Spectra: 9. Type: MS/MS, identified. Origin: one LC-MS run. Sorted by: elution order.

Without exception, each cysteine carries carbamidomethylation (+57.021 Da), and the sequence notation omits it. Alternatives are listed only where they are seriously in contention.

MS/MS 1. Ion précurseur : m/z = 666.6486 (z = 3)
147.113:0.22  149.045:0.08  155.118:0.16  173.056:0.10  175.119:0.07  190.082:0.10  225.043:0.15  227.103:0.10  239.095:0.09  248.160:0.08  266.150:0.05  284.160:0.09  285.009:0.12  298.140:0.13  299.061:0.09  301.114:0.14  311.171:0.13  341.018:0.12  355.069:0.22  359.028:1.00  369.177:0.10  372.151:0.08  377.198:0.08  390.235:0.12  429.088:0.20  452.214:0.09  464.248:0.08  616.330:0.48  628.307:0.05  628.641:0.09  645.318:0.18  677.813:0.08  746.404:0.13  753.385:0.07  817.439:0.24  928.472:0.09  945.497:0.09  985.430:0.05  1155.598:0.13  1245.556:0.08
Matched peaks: {"147.113": "y1", "248.160": "y2", "390.235": "y4", "616.330": "y6", "753.385": "y7", "377.198": "y7(2+)", "628.307": "y17(3+)", "173.056": "b2", "301.114": "b3", "372.151": "b4", "985.430": "b9", "1245.556": "b11", "645.318": "precursor-CH4SO(3+)", "298.140": "internal PEA", "369.177": "internal PEAA", "628.641": "y17(3+) 13C"}
Candidate: DGQAVERDNM[Oxidation]LHPEAATK
Chance of being right: 99%
Modifications: oxidation on M10 | Molecular formula: C81H132N26O31S

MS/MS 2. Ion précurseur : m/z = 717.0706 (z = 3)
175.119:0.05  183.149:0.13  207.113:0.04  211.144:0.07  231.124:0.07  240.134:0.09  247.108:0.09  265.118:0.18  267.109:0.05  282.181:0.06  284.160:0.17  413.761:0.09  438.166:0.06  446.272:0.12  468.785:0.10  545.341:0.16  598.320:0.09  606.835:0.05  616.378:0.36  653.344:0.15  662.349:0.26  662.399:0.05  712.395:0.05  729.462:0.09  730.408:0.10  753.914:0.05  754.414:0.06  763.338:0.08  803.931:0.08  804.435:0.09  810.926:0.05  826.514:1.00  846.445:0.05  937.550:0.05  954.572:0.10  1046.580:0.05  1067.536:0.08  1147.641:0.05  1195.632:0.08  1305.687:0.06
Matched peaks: {"175.119": "y1", "446.272": "y4", "545.341": "y5", "616.378": "y6", "729.462": "y7", "826.514": "y8", "413.761": "y8(2+)", "954.572": "y9", "803.931": "y14(2+)", "1067.536": "b9", "1195.632": "b10", "598.320": "b10(2+)", "662.349": "b11(2+)", "937.550": "y9-NH3", "468.785": "y9-H2O(2+)", "284.160": "b3-H2O", "662.399": "b6-H2O", "1305.687": "b11-H2O", "653.344": "b11-H2O(2+)", "183.149": "internal PI-CO", "211.144": "internal PI", "267.109": "internal HE", "282.181": "internal PIA", "804.435": "y14(2+) 13C"}
Candidate: ISTLKHEEEKQPIAVAISR
Chance of being right: 99%
Modifications: none | Molecular formula: C94H161N27O30

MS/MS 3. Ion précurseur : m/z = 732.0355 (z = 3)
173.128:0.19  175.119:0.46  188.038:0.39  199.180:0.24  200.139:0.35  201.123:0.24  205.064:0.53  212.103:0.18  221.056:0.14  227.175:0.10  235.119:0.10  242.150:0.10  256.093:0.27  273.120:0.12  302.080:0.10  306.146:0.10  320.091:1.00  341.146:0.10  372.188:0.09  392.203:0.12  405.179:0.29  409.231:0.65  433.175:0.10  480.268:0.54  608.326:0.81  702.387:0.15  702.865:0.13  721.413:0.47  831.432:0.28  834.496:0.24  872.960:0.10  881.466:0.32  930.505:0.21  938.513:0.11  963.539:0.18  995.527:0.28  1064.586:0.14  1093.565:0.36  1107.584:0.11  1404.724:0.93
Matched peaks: {"175.119": "y1", "409.231": "y3", "480.268": "y4", "608.326": "y5", "721.413": "y6", "834.496": "y7", "963.539": "y8", "1064.586": "y9", "1404.724": "y12", "702.865": "y12(2+)", "881.466": "y16(2+)", "995.527": "y18(2+)", "205.064": "b2", "320.091": "b3", "433.175": "b4", "392.203": "y3-NH3", "872.960": "y16-NH3(2+)", "256.093": "b3-CH4SO", "302.080": "b3-H2O", "405.179": "a4", "199.180": "internal LL-CO", "200.139": "internal AK", "212.103": "internal PN", "227.175": "internal LL", "235.119": "internal PH", "242.150": "internal LQ", "341.146": "internal PNE"}
Candidate: GM[Oxidation]DIGTAKPNETELLQAPHR
Chance of being right: 99%
Modifications: oxidation on M2 | Molecular formula: C92H152N28O32S
Further peaks fit a co-eluting peptide: GSQVYVEGQLQTR (2+), giving b3 273.120, b4 372.188, y6 702.387, y7 831.432, y8 930.505, y9 1093.565

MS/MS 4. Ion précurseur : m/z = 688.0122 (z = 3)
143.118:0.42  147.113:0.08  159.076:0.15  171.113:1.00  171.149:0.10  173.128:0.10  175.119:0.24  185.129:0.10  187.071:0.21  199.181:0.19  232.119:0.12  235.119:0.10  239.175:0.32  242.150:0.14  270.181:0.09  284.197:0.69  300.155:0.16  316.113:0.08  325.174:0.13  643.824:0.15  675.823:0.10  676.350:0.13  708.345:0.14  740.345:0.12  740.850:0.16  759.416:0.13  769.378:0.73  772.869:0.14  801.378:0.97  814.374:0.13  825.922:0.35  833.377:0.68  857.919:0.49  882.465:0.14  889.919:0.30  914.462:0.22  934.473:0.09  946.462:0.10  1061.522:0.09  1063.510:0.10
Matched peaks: {"175.119": "y1", "675.823": "y11(2+)", "740.345": "y12(2+)", "833.377": "y14(2+)", "889.919": "y15(2+)", "946.462": "y16(2+)", "171.113": "b2", "284.197": "b3", "643.824": "y11-CH4SO(2+)", "708.345": "y12-CH4SO(2+)", "801.378": "y14-CH4SO(2+)", "857.919": "y15-CH4SO(2+)", "914.462": "y16-CH4SO(2+)", "143.118": "a2", "300.155": "internal LGE", "316.113": "internal GEE", "740.850": "y12(2+) 13C"}
Candidate: VALLGEEYVGM[Oxidation]RPTM[Oxidation]HAR
Chance of being right: 90%
Modifications: oxidation on M11 and oxidation on M15 | Molecular formula: C88H144N26O27S2

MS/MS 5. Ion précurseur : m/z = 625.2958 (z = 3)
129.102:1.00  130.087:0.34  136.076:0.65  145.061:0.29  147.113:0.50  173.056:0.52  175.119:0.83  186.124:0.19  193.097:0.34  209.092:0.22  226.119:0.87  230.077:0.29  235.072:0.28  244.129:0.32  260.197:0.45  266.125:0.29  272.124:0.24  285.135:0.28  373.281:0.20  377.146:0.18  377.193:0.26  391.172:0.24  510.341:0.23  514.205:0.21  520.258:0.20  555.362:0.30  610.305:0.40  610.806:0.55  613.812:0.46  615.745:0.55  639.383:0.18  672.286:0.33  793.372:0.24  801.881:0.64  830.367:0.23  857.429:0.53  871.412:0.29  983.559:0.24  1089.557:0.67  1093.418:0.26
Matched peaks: {"147.113": "y1", "260.197": "y2", "373.281": "y3", "510.341": "y4", "639.383": "y5", "1089.557": "y9", "613.812": "y10(2+)", "801.881": "y13(2+)", "173.056": "b2", "272.124": "b3", "129.102": "y1-H2O", "130.087": "y1-NH3", "793.372": "y13-NH3(2+)", "871.412": "y15-NH3(2+)", "145.061": "a2", "244.129": "a3", "230.077": "internal ND", "285.135": "internal FH", "377.146": "internal NDF", "514.205": "internal NDFH", "136.076": "immonium Y"}
Candidate: DGVNDFHGTYEEHLIK
Chance of being right: 99%
Modifications: none | Molecular formula: C83H120N22O28

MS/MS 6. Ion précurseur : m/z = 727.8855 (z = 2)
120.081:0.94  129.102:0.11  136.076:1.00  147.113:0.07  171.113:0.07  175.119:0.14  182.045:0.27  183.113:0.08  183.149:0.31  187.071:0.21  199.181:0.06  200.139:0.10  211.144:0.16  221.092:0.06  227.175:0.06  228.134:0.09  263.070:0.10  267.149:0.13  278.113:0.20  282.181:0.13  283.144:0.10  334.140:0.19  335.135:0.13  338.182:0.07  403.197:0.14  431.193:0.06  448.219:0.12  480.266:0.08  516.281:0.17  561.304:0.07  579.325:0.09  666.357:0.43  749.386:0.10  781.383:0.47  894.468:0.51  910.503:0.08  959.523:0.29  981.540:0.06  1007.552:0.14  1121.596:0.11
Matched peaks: {"175.119": "y1", "338.182": "y2", "579.325": "y5", "666.357": "y6", "781.383": "y7", "894.468": "y8", "1007.552": "y9", "1121.596": "y10", "171.113": "b2", "448.219": "b4", "561.304": "b5", "431.193": "b4-NH3", "199.181": "internal LL-CO", "200.139": "internal NL-CO", "221.092": "internal GY", "227.175": "internal LL", "228.134": "internal NL", "278.113": "internal YN", "335.135": "internal GYN", "136.076": "immonium Y"}
Candidate: LGYNLLDSGAIYR
Chance of being right: 99%
Modifications: none | Molecular formula: C66H103N17O20

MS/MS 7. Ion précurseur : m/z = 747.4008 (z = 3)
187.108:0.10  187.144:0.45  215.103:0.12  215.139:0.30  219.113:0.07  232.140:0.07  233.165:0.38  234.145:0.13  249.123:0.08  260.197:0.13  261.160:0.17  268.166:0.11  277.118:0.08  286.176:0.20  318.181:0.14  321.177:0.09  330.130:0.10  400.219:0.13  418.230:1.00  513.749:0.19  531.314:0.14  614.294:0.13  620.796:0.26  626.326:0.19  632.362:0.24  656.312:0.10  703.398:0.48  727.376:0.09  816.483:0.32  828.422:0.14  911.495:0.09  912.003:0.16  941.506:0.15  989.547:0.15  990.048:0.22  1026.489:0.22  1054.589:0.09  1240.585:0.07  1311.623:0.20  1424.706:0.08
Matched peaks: {"234.145": "y2", "321.177": "y3", "418.230": "y4", "531.314": "y5", "632.362": "y6", "703.398": "y7", "816.483": "y8", "277.118": "b2", "614.294": "b5", "1026.489": "b9", "513.749": "b9(2+)", "1240.585": "b11", "620.796": "b11(2+)", "1311.623": "b12", "656.312": "b12(2+)", "1424.706": "b13", "400.219": "y4-H2O", "249.123": "a2", "187.108": "internal DV-CO", "215.103": "internal DV", "330.130": "internal DVD"}
Candidate: FELHSPSIDVDALLATLPSSK
Chance of being right: 99%
Modifications: none | Molecular formula: C101H162N24O33
Further peaks fit a co-eluting peptide: TLAFLAATFNHLLTTPAPEGR (3+), giving b2 215.139, y2 232.140, b3 286.176, y6 626.326, y7 727.376, y8 828.422, y9 941.506, y10 1054.589

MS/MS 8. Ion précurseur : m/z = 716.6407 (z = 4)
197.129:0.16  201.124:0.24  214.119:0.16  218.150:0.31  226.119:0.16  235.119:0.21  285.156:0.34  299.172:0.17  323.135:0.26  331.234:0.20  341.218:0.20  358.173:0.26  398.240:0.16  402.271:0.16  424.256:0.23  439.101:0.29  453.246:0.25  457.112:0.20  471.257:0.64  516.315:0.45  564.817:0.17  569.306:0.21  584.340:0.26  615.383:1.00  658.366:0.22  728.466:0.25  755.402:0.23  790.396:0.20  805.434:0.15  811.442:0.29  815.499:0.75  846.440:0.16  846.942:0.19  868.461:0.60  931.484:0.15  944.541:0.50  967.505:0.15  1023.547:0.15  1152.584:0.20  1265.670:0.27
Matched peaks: {"218.150": "y2", "331.234": "y3", "402.271": "y4", "516.315": "y5", "615.383": "y6", "728.466": "y7", "815.499": "y8", "944.541": "y9", "564.817": "y11(2+)", "358.173": "b3", "471.257": "b4", "584.340": "b5", "931.484": "b8", "811.442": "b14(2+)", "868.461": "b15(2+)", "201.124": "y2-NH3", "453.246": "b4-H2O", "197.129": "internal PV", "214.119": "internal VN", "235.119": "internal PH", "285.156": "internal VNA", "299.172": "internal NAI", "398.240": "internal LVNA", "424.256": "internal PVLN", "658.366": "internal PHPVLN"}
Candidate: DNKIIEAFFPHPVLNPSESLVNAIAK
Chance of being right: 99%
Modifications: none | Molecular formula: C132H207N33O38

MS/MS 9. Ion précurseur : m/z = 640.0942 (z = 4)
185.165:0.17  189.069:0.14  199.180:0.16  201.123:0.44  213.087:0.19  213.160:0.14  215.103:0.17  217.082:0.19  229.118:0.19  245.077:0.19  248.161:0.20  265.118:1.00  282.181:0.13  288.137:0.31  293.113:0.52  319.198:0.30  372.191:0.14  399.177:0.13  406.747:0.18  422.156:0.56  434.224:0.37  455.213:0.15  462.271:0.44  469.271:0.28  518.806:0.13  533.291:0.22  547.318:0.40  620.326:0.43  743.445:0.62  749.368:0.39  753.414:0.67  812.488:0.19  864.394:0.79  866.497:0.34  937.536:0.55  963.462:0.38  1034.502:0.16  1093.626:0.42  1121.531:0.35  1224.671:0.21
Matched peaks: {"248.161": "y2", "319.198": "y3", "434.224": "y4", "533.291": "y5", "620.326": "y6", "749.368": "y7", "864.394": "y8", "963.462": "y9", "1034.502": "y10", "1121.531": "y11", "753.414": "b7", "866.497": "b8", "937.536": "b9", "469.271": "b9(2+)", "518.806": "b10(2+)", "1093.626": "b11", "547.318": "b11(2+)", "1224.671": "b12", "185.165": "internal VI-CO", "189.069": "internal GM", "201.123": "internal IS", "213.087": "internal PD", "213.160": "internal VI", "215.103": "internal VD", "217.082": "internal ES", "245.077": "internal DE", "288.137": "internal VGM", "455.213": "internal PDEI"}
Candidate: LGLKPDEIAVGMVISAVDESVDATK
Chance of being right: 99%
Modifications: none | Molecular formula: C111H189N27O39S

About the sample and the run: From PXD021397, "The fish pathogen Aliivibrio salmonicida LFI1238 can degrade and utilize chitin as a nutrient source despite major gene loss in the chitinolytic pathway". The specimen is from Aliivibrio salmonicida LFI1238. Enzyme: trypsin. Instrument: Q Exactive, HCD.